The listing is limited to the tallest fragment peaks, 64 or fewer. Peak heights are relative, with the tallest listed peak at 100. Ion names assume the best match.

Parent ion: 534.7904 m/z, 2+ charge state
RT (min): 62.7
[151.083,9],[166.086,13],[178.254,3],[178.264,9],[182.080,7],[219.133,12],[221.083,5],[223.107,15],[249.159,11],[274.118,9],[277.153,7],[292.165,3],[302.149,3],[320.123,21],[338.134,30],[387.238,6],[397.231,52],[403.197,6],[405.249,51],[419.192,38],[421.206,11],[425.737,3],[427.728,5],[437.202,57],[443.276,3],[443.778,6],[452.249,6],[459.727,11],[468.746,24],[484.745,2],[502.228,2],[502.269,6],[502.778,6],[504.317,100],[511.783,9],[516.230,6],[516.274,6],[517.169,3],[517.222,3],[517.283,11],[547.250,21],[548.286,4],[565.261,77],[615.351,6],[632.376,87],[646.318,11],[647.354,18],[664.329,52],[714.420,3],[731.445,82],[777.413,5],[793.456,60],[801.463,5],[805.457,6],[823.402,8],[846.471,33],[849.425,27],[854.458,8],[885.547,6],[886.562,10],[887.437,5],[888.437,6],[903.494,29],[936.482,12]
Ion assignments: y1 (166.086); a2 (249.159); b2 (277.153); b3-H2O (387.238); y4-H2O (403.197); b3 (405.249); y4 (421.206); b9++ (452.249); b4 (504.317); y6-H2O (547.250); y6 (565.261); y7-H2O (646.318); y7 (664.329); b9 (903.494)
Match: YIKVGSASPF
Certainty: 65%
Lower-ranked matches: YKLSLNPSF 30%
Precursor neutral mass: 1067.566 Da

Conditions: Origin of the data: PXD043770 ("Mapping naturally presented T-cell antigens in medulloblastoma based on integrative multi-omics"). The sample under study is from Homo sapiens. Sample conditions: material: brain tumor tissue; clinical group: medulloblastoma; extract: HLA class I immunoprecipitation (W6/32). Enzyme: none (no digestion step). MS/MS on Orbitrap Fusion Lumos, fragmentation by CID.